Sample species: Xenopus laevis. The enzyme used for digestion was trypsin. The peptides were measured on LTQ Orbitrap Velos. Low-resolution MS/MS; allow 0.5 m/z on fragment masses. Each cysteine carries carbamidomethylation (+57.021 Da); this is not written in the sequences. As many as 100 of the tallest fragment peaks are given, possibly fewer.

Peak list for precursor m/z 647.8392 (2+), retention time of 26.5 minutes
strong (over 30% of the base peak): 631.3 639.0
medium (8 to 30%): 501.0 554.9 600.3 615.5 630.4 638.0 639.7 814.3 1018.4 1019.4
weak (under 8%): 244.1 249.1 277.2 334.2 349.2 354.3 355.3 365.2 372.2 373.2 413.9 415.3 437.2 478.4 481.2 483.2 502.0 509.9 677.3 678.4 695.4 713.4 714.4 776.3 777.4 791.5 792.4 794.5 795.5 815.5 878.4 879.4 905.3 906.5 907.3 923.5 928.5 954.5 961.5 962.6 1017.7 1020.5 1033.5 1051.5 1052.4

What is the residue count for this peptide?
11 residues.

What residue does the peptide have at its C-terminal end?
It is lysine (K).

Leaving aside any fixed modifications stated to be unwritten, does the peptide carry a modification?
Yes. The peptide carries the following: oxidation on M4.

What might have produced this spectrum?
YLGM[Oxidation]TLVEQPK (99%)

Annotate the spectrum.
- y2, 244.1
- a2, 249.1
- b2, 277.2
- y3, 372.2
- y3 M+1, 373.2
- b4, 481.2
- y4-18, 483.2
- y4 or y9-18^2+, 501.0
- y5, 600.3
- p-18^2+, 639.0
- p-17^2+, 639.7
- b6-18, 677.3
- y6, 713.4
- y6 M+1, 714.4
- b7-18, 776.3
- b7, 794.5
- b7 M+1, 795.5
- y7, 814.3
- y7 M+1, 815.5
- b8-18, 905.3
- b8, 923.5
- y9, 1018.4
- y9 M+1, 1019.4
- b9-18, 1033.5
- b9, 1051.5
- b9 M+1, 1052.4

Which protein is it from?
Low density lipoprotein receptor adapter protein 1-A (ldlrap1-a, Q801G1), residues 51 to 61; number of other genes with the same peptide: 3.

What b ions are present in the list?
b2, b4, b7, b8 and b9.